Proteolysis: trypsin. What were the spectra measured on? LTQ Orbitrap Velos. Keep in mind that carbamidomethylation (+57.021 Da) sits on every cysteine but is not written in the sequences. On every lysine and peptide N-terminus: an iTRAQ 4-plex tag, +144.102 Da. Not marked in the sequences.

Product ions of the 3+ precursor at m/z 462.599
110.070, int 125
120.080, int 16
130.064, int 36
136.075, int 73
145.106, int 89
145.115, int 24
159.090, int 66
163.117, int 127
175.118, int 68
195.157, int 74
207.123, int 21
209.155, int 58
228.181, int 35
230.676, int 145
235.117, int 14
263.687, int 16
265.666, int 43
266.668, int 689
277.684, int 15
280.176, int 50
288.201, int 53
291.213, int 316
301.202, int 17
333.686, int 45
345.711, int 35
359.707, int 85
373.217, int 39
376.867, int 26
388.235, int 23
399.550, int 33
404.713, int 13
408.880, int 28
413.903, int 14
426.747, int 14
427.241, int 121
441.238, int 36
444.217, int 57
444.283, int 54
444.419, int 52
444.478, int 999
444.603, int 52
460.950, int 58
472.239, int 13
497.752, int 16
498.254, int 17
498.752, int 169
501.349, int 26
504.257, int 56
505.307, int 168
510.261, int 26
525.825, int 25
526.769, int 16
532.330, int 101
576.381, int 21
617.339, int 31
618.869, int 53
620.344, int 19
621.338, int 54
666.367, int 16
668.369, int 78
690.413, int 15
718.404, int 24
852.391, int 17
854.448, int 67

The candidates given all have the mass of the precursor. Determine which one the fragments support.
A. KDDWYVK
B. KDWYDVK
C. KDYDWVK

Best fit: B
Counting the matched b and y ions gives 6 for A, 11 for B and 6 for C.

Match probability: 0.99
Marked peaks: 136.075 is imm. Y, 159.090 is imm. W, 209.155 is b1 2+, 266.668 is b2 2+, 291.213 is y1, 359.707 is b3 2+, 441.238 is b4 2+, 498.752 is b5 2+, 505.307 is y3, 532.330 is b2, 668.369 is y4, 690.413 is a3, 718.404 is b3, 854.448 is y5